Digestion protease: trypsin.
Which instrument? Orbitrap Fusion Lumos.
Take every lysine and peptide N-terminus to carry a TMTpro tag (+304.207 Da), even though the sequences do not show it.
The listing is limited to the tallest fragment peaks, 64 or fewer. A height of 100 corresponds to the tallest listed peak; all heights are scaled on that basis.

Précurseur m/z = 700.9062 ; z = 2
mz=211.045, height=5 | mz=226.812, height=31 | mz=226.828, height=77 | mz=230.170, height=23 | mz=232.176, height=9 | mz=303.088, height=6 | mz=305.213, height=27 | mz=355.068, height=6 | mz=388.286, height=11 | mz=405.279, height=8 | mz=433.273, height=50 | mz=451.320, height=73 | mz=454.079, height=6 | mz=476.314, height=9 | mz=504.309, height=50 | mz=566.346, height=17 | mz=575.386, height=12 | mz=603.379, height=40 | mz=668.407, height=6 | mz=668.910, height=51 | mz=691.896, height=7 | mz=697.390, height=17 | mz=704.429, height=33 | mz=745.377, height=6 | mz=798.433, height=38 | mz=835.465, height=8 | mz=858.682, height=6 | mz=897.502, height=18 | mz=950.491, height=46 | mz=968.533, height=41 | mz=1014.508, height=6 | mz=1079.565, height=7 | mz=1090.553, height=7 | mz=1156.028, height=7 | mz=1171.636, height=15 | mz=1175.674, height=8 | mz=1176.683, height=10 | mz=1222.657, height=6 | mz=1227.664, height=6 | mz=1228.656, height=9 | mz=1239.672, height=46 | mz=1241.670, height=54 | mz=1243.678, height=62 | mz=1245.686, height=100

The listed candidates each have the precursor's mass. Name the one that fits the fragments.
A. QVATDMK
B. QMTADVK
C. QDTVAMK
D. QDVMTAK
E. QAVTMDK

E (QAVTMDK). Matched fragment ions of the b and y series: 8 for A, 4 for B, 4 for C, 4 for D and 12 for E.

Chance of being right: 0.99
Peak assignments: 451.320 = y1, 504.309 = b2, 433.273 = b1, 950.491 = b6, 968.533 = y6, 603.379 = b3, 798.433 = y4, 704.429 = b4, 305.213 = cleaved tag, 897.502 = y5, 697.390 = y3, 566.346 = y2, 575.386 = a3, 476.314 = a2, 835.465 = b5, 405.279 = a1, 691.896 = precursor-H2O++